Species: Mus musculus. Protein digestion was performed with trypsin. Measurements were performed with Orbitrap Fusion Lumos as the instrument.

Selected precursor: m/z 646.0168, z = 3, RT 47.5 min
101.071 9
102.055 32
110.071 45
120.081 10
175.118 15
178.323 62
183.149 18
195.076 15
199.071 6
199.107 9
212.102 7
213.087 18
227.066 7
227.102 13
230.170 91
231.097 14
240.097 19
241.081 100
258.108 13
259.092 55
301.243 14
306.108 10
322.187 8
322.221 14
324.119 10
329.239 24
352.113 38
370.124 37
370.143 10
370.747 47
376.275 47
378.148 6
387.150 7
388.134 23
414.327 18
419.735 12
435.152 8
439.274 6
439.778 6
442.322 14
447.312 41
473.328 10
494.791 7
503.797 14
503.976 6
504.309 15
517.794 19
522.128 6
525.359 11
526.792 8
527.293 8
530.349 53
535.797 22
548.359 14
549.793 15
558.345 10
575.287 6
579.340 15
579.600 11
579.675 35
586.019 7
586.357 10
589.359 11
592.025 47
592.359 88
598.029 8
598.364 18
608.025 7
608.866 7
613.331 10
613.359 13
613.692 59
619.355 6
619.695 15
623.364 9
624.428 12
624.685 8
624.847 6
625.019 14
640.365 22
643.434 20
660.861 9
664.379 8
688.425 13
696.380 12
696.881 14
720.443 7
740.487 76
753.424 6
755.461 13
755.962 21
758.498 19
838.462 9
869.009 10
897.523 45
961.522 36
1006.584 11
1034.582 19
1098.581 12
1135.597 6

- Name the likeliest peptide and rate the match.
  (+229.16)-VIM(+15.99)VTGDHPIT(+79.97)AK(+229.16) (99%)

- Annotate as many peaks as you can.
  376.275 (y_1 +K(+229.16)) | 447.312 (y_2 +A) | 838.462 (y_5 +PIT(+79.97)) | 419.735 (y_5^2) | 329.239 (b_1 +(+229.16)-V) | 442.322 (b_2 +I) | 589.359 (b_3 +M(+15.99)) | 688.425 (b_4 +V) | 961.522 (b_7 +TGD) | 1098.581 (b_8 +H) | 549.793 (b_8^2) | 530.349 (y_3-H3PO4) | 643.434 (y_4-H3PO4) | 322.221 (y_4-H3PO4^2) | 740.487 (y_5-H3PO4) | 370.747 (y_5-H3PO4^2) | 439.274 (y_6-H3PO4^2) | 525.359 (b_3-CH4SO) | 624.428 (b_4-CH4SO) | 897.523 (b_7-CH4SO) | 1034.582 (b_8-CH4SO) | 696.380 (b_11-H3PO4^2) | 301.243 (a_1) | 414.327 (a_2) | 613.359 (precursor-H3PO4^3) | 624.685 (precursor-CH4SO^3) | 110.071 (H immonium) | 230.170 (tag ion) | 439.778 (y_6-H3PO4^2 isotope) | 625.019 (precursor-CH4SO^3 isotope) | 696.881 (b_11-H3PO4^2 isotope)